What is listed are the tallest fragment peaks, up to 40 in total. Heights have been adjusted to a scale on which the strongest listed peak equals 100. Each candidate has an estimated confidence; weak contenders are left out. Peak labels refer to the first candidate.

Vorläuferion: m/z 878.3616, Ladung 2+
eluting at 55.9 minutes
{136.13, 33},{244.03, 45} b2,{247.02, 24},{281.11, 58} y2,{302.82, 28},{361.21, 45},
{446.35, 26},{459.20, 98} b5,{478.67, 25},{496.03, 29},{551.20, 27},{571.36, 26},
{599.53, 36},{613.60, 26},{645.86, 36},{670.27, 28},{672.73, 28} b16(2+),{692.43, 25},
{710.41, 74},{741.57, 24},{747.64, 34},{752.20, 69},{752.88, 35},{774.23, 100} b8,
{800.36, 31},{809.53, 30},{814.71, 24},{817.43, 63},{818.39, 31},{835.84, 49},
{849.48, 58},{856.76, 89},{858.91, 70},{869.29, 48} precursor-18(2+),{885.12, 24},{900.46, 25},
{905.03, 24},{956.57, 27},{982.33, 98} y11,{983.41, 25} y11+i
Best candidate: KDSGAPAM[Oxidation]PGGGGMGGMDF - 90%
Modifications: oxidation on M8 | Elemental formula: C71H110N20O26S3 | Bond coverage: 5 of 18 | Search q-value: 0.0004

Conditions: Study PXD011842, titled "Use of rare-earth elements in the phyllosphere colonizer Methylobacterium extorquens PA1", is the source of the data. Sampled organism(s): Methylorubrum extorquens PA1. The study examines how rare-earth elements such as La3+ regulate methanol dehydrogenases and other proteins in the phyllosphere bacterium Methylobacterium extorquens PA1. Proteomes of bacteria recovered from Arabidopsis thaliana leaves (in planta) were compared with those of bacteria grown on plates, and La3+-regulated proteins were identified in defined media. Digestion was done with trypsin. Spectra were acquired by HCD fragmentation; the instrument was Orbitrap Fusion. Fragment tolerance: 0.5 m/z.